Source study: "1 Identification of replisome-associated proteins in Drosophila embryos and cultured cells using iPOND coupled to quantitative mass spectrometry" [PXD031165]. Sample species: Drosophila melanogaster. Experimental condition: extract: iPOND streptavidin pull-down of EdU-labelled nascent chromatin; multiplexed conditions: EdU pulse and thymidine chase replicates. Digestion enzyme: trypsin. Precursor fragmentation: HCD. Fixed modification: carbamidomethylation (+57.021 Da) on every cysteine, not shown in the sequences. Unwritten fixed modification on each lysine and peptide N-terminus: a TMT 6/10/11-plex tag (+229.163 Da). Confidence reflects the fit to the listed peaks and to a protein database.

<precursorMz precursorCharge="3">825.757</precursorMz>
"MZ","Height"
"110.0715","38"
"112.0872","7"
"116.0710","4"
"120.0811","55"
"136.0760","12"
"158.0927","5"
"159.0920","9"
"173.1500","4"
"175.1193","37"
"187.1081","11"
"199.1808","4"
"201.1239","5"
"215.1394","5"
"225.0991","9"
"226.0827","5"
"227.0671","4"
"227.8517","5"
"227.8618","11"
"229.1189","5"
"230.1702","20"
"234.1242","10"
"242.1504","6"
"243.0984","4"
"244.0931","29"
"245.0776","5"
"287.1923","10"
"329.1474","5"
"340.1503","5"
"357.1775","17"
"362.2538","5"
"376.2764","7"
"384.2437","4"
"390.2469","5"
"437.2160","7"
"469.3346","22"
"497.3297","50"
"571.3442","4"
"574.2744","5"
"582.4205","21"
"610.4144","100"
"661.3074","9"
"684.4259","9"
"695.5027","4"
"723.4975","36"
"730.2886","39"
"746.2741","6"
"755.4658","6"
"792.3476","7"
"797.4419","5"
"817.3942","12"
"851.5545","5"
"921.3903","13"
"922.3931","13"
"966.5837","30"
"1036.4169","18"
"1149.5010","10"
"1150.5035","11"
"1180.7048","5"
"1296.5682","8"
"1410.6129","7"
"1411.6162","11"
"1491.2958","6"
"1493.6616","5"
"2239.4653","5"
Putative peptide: GPILLQDVNFLDEMSHFDR, confident
Mods: only the fixed ones
Chemical formula: C108[13C]4H172N27[15N]O33S
Monoisotopic mass: 2474.2467 Da
Share of listed intensity explained: 76%
Bond coverage: 17 of 18
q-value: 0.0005
From protein: Catalase (Cat, P17336)
Location: 46-64
Residues whose order the peaks leave open: F17-D18
Peaks accounted for:
immonium H 110.07
immonium R-NH3 112.09
immonium F 120.08
y1-NH3+ 158.09
y1+ 175.12
internal LD-CO 201.12
internal SH 225.10
internal DE-H2O 227.07
internal LD 229.12
tag ion 230.17
internal LQ 242.15
internal QD 244.09
internal DE 245.08
b1+ 287.19
internal DVN 329.15
internal LQD 357.18
b2+ 384.24
y3+ 437.22
a3+ 469.33
b3+ 497.33
y4+ 574.27
a4+ 582.42
b4+ 610.41
y5+ 661.31
a5+ 695.50
b5+ 723.50
y6+ 792.35
b6+ 851.55
y7+ 921.39
y7+ isotope 922.39
b7+ 966.58
y8+ 1036.42
y9+ 1149.50
y9+ isotope 1150.50
y10+ 1296.57
y11+ 1410.61
y11+ isotope 1411.62